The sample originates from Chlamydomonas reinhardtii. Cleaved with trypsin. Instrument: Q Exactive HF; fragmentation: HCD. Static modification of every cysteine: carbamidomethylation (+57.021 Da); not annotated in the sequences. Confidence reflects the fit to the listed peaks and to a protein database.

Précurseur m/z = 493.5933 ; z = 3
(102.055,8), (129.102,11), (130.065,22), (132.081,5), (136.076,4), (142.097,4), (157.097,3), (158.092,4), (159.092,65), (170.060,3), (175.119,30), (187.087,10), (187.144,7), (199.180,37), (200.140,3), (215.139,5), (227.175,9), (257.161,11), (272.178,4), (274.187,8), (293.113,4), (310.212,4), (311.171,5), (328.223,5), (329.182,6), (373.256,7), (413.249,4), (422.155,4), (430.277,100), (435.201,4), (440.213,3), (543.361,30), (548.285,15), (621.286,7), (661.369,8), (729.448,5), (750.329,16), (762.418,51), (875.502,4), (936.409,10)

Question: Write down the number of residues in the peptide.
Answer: 12 residues.

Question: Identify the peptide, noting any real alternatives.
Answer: KAEYEEWLGVVR (firm, 99%)

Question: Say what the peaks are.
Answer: [(175.119, "y1"), (274.187, "y2"), (373.256, "y3"), (430.277, "y4"), (543.361, "y5"), (200.140, "b2"), (329.182, "b3"), (621.286, "b5"), (750.329, "b6"), (936.409, "b7"), (158.092, "y1-NH3"), (257.161, "y2-NH3"), (413.249, "y4-NH3"), (311.171, "b3-H2O"), (129.102, "int. GV-CO"), (157.097, "int. GV"), (293.113, "int. EY"), (422.155, "int. EYE"), (102.055, "imm(E)"), (136.076, "imm(Y)"), (159.092, "imm(W)")]